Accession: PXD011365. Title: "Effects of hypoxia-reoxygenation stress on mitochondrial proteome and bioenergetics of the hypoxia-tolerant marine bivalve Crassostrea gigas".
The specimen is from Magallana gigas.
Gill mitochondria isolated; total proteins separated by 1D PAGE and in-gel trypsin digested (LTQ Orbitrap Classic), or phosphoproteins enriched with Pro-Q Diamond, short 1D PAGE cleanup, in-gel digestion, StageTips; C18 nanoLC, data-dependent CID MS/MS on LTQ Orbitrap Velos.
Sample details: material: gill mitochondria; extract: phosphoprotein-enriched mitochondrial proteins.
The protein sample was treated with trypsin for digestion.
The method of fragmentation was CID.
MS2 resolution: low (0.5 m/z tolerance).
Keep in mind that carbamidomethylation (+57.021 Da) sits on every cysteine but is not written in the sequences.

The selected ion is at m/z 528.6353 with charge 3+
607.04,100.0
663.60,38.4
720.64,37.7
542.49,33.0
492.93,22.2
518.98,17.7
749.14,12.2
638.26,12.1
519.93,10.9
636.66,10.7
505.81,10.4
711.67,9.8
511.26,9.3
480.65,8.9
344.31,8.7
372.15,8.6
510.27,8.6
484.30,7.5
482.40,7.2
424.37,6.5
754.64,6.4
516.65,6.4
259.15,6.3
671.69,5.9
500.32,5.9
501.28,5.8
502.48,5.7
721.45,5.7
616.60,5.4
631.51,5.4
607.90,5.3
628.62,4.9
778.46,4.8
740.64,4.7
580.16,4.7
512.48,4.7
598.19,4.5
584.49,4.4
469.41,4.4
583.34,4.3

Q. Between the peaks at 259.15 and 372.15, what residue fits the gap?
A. The step is 113.00; leucine or isoleucine (L/I) has residue mass 113.08 and matches it.

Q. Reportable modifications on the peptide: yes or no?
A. Negative.

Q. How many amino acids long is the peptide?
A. Residue count: 14.

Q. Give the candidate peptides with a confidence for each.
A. SGNIEVYLLLHGLR
Assignment confidence: 99%

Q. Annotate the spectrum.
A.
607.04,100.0 y10 2+
663.60,38.4 y11 2+
720.64,37.7 y12 2+
542.49,33.0 y9 2+
492.93,22.2 y8 2+
518.98,17.7 ?
749.14,12.2 y13 2+
638.26,12.1 ?
519.93,10.9 ?
636.66,10.7 ?
505.81,10.4 ?
711.67,9.8 y12-H2O 2+
511.26,9.3 ?
480.65,8.9 y12 3+
344.31,8.7 a4
372.15,8.6 b4
510.27,8.6 ?
484.30,7.5 ?
482.40,7.2 y4
424.37,6.5 ?
754.64,6.4 ?
516.65,6.4 ?
259.15,6.3 b3
671.69,5.9 ?
500.32,5.9 ?
501.28,5.8 ?
502.48,5.7 ?
721.45,5.7 ?
616.60,5.4 ?
631.51,5.4 ?
607.90,5.3 ?
628.62,4.9 ?
778.46,4.8 ?
740.64,4.7 ?
580.16,4.7 ?
512.48,4.7 ?
598.19,4.5 ?
584.49,4.4 ?
469.41,4.4 ?
583.34,4.3 b6-NH3

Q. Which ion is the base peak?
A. You are looking at y10 2+ at m/z 607.04, which corresponds to the last 10 residues (EVYLLLHGLR), charge 2+.